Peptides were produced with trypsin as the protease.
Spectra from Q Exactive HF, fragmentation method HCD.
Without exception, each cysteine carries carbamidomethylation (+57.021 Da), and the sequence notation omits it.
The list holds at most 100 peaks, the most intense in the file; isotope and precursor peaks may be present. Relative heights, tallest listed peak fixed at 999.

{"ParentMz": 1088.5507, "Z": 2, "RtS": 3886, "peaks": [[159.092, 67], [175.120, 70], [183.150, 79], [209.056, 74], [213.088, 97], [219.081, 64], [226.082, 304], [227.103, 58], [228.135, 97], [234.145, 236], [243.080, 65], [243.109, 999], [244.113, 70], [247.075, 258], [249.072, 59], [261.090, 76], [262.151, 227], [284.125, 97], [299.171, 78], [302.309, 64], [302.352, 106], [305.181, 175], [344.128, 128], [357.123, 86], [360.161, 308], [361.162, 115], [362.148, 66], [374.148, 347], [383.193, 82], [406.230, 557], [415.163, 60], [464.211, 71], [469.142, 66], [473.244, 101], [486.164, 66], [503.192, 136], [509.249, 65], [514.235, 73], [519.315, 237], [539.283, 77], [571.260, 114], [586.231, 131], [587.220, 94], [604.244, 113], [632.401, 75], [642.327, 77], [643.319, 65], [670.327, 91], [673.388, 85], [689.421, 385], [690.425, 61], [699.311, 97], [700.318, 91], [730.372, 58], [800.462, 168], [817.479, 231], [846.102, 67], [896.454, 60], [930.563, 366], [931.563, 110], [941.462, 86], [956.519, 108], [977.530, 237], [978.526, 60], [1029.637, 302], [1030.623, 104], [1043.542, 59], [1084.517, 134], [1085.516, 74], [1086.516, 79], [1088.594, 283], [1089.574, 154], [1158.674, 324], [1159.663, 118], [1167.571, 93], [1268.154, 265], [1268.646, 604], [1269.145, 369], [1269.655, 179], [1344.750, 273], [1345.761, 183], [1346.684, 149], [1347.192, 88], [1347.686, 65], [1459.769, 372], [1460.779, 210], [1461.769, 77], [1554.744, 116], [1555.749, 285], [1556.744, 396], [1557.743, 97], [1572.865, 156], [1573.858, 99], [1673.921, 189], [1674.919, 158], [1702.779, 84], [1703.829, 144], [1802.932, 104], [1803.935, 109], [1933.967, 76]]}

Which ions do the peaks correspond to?
243.11 b2, 406.23 y4, 689.42 y7, 1459.77 y13, 930.56 y9, 374.15 b3, 1158.67 y11, 226.08 b2-NH3, 1029.64 y10, 1344.75 y12, 519.32 y5, 234.15 y2, 817.48 y8, 1460.78 y13 isotope, 1673.92 y15, 1345.76 y12 isotope, 305.18 y3, 800.46 y8-NH3, 1674.92 y15 isotope, 1572.87 y14, 503.19 b4, 586.23 b5-H2O, 604.24 b5, 931.56 y9 isotope, 1803.94 y16 isotope, 1802.93 y16, 1573.86 y14 isotope, 699.31 b6-H2O, 587.22 b5-NH3, 357.12 b3-NH3, 299.17 int. LQG, 261.09 int. ME, 632.40 y6, 244.11 b2 isotope, 159.09 imm W, 486.16 b4-NH3, 243.08 int. ME-H2O, 690.43 y7 isotope

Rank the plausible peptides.
1. NQMETLDWEVLQGLITASK	99%

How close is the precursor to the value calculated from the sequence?
The deviation from the calculated m/z of 1088.5514 is -0.6 ppm.

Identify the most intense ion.
Peak m/z 243.109 -> b2: the first 2 residues (NQ), charge 1+.